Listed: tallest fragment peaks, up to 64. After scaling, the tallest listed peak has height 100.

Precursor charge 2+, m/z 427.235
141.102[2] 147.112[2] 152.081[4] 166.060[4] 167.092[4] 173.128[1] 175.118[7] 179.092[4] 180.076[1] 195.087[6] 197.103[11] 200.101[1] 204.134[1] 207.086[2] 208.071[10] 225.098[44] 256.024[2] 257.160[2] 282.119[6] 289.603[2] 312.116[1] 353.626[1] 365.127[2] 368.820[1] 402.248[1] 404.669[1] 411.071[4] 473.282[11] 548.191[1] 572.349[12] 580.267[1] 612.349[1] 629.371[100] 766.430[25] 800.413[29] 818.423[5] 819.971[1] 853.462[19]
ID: SHGVAQVR
Estimated confidence: secure, 99%
Close rivals: n/a
PTMs: none
Molecular formula: C35H60N14O11
Organism: Homo sapiens
Precursor neutral mass: 852.455 Da
Cleavage: one end was not made by the enzyme
Order not fixed by the main ion series: Q6-V7
Labelled peaks: 629.371 (y6), 225.098 (b2), 766.430 (y7), 853.462 (precursor), 572.349 (y5), 473.282 (y4), 197.103 (a2), 175.118 (y1), 195.087 (int(HG)), 282.119 (b3), 167.092 (int(HG-28)), 207.086 (b2-18), 257.160 (y2-17), 402.248 (y3), 200.101 (int(AQ)), 612.349 (y6-17)

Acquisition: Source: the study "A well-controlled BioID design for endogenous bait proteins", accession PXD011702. The analysed material came from Homo sapiens. The sample: strain: HCT116; material: cells; treatment: doxorubicin and biotin; dose: doxorubicin 1 µM; biotin 50 µM; time: 24 h; medium: McCoy's 5A with dialyzed FBS; extract: streptavidin enrichment of biotinylated proteins. Digestion was done with trypsin. Note that the instrument was Q Exactive. Note that fragments of known charge are reported as if singly charged.